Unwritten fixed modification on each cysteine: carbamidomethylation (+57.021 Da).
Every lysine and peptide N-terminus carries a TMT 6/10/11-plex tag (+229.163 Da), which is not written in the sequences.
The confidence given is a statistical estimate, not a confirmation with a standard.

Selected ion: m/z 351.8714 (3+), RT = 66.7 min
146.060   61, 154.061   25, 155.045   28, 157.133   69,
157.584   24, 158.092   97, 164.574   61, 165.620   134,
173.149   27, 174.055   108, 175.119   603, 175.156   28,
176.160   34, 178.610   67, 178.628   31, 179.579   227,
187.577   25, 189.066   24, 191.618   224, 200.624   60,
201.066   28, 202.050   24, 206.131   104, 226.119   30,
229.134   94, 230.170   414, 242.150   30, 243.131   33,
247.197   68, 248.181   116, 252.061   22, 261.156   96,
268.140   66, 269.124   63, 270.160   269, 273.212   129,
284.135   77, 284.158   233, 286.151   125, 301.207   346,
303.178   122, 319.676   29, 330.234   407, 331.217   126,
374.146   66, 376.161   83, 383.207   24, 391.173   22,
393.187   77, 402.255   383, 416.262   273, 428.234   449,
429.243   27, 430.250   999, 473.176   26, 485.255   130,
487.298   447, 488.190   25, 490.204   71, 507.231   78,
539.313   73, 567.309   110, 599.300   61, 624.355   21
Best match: AEHALQR
Chance of being right: 99%
Modified residues: only the fixed ones; Formula: C42[13C]4H77N14[15N]O13; Share of listed intensity explained: 52%; Backbone bonds with an ion: 6 of 6; Species: Homo sapiens; Neutral mass: 1052.592 Da; Residues the ladder does not order: none
What each peak is: b2+ (430.250) | y1+ (175.119) | y4+ (487.298) | cleaved tag (230.170) | a2+ (402.255) | b1+ (301.207) | y3+ (416.262) | b3++ (284.158) | a1+ (273.212) | y2-NH3+ (286.151) | y2+ (303.178) | b3+ (567.309) | y1-NH3+ (158.092) | a3+ (539.313) | int. LQ (242.150) | b4++ (319.676) | y5+ (624.355)

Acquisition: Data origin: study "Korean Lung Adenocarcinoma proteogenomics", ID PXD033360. The origin of the sample is Homo sapiens. The sample: material: lung tissue; clinical group: never-smoker lung adenocarcinoma without EGFR or ALK alteration; extract: tryptic peptides, high-pH reversed-phase fraction, global proteome; fraction: 24. Digestion of the proteins employed trypsin. Fragmentation was carried out by HCD, with Q Exactive as the instrument.